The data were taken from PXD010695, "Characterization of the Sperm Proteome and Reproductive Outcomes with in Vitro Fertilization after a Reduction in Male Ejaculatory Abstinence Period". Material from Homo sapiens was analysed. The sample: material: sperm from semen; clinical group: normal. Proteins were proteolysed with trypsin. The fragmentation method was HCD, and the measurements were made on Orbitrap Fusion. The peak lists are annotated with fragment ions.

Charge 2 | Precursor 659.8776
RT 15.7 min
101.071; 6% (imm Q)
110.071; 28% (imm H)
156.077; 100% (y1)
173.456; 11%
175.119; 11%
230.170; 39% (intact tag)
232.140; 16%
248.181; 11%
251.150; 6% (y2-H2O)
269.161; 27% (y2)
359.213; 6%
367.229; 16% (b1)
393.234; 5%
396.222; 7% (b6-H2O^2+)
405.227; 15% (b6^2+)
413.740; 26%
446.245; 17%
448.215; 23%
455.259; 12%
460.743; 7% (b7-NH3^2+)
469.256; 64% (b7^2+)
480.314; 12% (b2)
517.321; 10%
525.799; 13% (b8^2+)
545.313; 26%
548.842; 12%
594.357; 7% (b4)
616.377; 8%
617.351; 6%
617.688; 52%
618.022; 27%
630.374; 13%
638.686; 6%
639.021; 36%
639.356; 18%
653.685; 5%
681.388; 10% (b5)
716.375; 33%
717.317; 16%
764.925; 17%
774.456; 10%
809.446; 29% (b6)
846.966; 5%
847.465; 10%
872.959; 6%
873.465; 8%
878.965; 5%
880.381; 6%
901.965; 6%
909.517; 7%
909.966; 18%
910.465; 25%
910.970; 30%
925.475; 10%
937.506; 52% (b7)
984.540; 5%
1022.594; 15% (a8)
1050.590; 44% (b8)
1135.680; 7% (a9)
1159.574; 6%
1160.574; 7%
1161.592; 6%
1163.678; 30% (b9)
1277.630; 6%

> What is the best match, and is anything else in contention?
[TMT6plex]-HLGGSQQLLH
Est. probability: 99%
Alternative assignments: -

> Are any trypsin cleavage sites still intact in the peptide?
No site was missed.

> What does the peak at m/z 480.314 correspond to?
Assignment for m/z 480.314: b2, i.e. the first 2 residues (HL), charge 1+.

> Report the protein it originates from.
Semenogelin-1 (SEMG1, P04279), residues 99 to 108.

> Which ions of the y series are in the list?
y1 and y2.